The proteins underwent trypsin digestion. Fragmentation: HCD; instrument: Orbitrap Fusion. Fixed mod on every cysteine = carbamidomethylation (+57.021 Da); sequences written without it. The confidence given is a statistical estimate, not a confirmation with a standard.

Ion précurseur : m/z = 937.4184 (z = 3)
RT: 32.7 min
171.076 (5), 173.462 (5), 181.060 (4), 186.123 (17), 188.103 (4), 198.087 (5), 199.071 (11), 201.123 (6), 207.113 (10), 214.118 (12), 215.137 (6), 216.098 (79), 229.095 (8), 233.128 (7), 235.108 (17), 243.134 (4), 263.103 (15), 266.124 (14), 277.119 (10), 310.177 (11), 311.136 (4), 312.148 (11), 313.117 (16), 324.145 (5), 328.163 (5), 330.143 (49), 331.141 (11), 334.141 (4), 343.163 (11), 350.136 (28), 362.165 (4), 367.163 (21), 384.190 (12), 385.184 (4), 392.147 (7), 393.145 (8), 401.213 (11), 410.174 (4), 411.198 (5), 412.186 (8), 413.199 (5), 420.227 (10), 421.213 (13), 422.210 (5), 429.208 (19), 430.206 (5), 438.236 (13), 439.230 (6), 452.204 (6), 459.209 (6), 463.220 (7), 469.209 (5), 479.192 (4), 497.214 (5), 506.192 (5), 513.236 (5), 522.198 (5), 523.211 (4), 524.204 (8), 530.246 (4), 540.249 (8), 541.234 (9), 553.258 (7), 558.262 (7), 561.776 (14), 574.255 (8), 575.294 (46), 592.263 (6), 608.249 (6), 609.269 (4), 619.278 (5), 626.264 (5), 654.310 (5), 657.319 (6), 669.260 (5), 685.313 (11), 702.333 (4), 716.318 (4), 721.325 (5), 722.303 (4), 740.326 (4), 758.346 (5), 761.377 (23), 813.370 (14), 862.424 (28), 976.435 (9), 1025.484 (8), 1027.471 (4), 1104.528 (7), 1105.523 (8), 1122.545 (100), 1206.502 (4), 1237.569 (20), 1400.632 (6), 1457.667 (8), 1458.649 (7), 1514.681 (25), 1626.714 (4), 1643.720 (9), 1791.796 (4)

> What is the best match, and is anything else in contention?
#1 TNNVELSFDFEGGYDPYTWHQYK (prob. 99%)

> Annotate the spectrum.
310.177  y2
438.236  y3
575.294  y4
761.377  y5
862.424  y6
1025.484  y7
513.236  y7++
1122.545  y8
561.776  y8++
1237.569  y9
619.278  y9++
1400.632  y10
1457.667  y11
1514.681  y12
1643.720  y13
216.098  b2
330.143  b3
429.208  b4
558.262  b5
420.227  y3-H2O
421.213  y3-NH3
1104.528  y8-H2O
1105.523  y8-NH3
553.258  y8-NH3++
1626.714  y13-NH3
813.370  y13-H2O++
198.087  b2-H2O
199.071  b2-NH3
313.117  b3-NH3
411.198  b4-H2O
412.186  b4-NH3
540.249  b5-H2O
541.234  b5-NH3
654.310  b6-NH3
188.103  a2
401.213  a4
186.123  int(NV-CO)
201.123  int(LS)
207.113  int(SF-CO)
214.118  int(NV)
229.095  int(NN)
235.108  int(SF)
243.134  int(EL)
263.103  int(FD)
266.124  int(HQ)
277.119  int(FE)
324.145  int(WH)
328.163  int(NNV)
334.141  int(FEG)
343.163  int(NVE)
350.136  int(SFD)
392.147  int(DFE)
393.145  int(GGYD)
410.174  int(FDF)
452.204  int(WHQ)
463.220  int(LSFD)
685.313  int(PYTWH)

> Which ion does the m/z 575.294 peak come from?
The signal at m/z 575.294 corresponds to y4, namely the last 4 residues (HQYK), charge 1+.

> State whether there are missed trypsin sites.
Zero missed sites.

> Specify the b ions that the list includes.
b2, b3, b4 and b5.